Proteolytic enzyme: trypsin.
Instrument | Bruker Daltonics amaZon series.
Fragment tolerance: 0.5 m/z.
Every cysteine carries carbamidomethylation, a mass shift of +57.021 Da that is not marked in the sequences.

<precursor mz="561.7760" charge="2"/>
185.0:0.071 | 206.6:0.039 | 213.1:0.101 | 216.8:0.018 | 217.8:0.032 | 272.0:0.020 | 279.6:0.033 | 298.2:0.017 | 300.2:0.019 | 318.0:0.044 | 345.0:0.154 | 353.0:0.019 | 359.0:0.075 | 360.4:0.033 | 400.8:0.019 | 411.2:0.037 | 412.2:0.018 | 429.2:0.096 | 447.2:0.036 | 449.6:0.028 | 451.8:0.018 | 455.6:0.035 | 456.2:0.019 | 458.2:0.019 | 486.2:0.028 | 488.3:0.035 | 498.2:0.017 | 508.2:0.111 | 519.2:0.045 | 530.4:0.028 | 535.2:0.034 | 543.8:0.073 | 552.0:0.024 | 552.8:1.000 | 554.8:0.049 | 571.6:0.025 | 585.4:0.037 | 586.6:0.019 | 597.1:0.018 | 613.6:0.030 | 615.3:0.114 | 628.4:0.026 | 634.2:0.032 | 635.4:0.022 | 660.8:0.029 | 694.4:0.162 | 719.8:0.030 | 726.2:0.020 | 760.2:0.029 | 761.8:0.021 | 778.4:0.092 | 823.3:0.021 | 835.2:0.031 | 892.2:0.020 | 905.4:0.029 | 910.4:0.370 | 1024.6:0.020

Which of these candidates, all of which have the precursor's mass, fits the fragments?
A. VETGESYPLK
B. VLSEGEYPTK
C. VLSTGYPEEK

Chosen: B (VLSEGEYPTK). The counts of b and y ions that match are 0 for A, 13 for B and 8 for C.

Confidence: very high
Fragment matches:
  552.8 prec-H2O^2
  910.4 y8
  694.4 y6
  345.0 y3
  615.3 b6
  508.2 y4
  213.1 b2
  429.2 b4
  778.4 b7
  411.2 b4-H2O
  455.6 y8^2
  760.2 b7-H2O
  486.2 b5
  823.3 y7